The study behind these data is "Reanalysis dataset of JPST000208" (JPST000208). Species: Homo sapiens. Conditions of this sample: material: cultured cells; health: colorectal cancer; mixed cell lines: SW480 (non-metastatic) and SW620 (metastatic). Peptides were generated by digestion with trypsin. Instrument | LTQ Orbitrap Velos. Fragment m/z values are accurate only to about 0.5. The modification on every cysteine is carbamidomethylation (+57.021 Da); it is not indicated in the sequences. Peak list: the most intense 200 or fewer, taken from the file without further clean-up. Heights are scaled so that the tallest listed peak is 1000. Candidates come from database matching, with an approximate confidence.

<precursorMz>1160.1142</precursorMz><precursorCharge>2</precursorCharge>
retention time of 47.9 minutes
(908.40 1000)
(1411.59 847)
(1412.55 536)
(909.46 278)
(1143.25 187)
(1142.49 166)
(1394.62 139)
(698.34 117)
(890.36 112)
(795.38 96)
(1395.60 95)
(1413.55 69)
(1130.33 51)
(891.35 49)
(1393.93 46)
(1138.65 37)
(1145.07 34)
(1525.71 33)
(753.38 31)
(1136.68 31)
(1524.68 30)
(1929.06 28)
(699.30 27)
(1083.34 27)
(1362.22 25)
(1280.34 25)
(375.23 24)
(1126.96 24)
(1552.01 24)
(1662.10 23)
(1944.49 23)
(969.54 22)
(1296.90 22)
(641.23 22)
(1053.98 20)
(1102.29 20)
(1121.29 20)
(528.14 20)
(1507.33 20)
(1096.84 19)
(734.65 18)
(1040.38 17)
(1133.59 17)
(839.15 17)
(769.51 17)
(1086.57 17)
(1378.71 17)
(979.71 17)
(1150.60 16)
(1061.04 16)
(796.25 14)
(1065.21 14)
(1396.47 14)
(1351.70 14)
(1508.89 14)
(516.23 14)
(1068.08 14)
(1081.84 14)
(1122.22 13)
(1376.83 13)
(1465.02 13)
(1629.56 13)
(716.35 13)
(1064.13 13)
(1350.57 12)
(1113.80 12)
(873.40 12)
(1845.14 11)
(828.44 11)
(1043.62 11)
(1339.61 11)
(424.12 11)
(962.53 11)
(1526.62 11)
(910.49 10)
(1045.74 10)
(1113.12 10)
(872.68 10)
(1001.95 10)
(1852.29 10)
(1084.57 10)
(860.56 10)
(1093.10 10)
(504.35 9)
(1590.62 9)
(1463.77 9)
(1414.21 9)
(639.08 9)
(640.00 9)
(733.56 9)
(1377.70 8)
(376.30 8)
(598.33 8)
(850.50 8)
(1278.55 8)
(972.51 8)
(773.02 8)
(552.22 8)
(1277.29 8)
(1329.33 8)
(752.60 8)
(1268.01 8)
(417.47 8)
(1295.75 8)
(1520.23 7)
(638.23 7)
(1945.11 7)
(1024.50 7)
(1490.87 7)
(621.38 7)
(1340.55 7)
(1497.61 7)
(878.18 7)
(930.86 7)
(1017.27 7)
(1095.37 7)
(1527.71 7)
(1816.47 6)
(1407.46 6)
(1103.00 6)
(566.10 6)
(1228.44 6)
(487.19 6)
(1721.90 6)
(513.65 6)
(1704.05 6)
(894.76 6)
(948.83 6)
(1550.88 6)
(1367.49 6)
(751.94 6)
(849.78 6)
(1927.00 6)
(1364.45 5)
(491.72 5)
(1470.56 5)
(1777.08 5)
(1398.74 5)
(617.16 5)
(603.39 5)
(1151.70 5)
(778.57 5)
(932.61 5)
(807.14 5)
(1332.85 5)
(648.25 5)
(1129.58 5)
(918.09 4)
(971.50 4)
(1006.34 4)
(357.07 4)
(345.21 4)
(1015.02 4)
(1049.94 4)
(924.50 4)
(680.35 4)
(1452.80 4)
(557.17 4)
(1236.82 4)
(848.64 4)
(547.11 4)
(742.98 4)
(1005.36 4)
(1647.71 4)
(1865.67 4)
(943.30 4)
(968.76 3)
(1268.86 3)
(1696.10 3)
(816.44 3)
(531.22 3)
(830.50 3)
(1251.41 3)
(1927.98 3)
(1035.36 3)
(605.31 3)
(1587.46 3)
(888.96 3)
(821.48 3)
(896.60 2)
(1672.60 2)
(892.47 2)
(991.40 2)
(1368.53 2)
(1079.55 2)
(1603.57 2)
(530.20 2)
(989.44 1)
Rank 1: VNNNRGNSLTLIDLPGHESLR, probability 99%
PTMs: none; Chemical formula: C97H163N33O33; Precursor error: +2.0 ppm; Share of listed intensity explained: 62%; Organism: Homo sapiens; Precursor neutral mass: 2318.214 Da; Order not shown by the fragments: V1-L9, T10-L11, H17-E18, S19-R21
Interpreted peaks:
m/z 375.23: y3
m/z 376.30: y3 isotope
m/z 641.23: y5
m/z 698.34: y6
m/z 699.30: y6 isotope
m/z 795.38: y7
m/z 796.25: y7 isotope
m/z 890.36: y8-H2O
m/z 908.40: y8
m/z 909.46: y8 isotope
m/z 969.54: b9
m/z 1136.68: y10
m/z 1296.90: b12
m/z 1394.62: b13-NH3
m/z 1395.60: b13-NH3 isotope
m/z 1411.59: b13
m/z 1412.55: b13 isotope
m/z 1524.68: b14
m/z 1525.71: b14 isotope